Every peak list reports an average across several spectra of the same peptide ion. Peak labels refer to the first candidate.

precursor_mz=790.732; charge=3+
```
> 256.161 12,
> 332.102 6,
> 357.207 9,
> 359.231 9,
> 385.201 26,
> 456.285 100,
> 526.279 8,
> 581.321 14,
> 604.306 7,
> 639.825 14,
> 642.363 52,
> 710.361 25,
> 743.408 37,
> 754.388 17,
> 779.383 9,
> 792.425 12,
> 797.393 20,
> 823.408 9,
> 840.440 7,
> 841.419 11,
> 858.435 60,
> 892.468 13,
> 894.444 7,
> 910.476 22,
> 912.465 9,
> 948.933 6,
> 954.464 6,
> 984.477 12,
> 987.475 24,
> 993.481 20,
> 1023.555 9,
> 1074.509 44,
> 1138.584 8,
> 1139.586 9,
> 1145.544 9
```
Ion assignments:
359.23	y3
456.29	y4
642.36	y5
743.41	y6
858.44	y7
987.48	y8
1074.51	y9
1145.54	y10
993.48	y18^2
256.16	b3
385.20	b4
581.32	b6
710.36	b7
797.39	b8
910.48	b9
1023.56	b10
1138.58	b11
984.48	y18-H2O^2
779.38	b8-H2O
892.47	b9-H2O
357.21	a4
332.10	internal-SED
526.28	internal-PVESL
1139.59	b11 13C
Interpretation: ALAEPVESLLDSASEDTWPAIR - very high, 99%
Monoisotopic mass: 2369.1751 Da
Bonds covered: 16 of 21
Order taken from the database: A1-A3, P5-V6, A20-R22

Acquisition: The sample material stems from Zea mays. Spectra were acquired by CID fragmentation.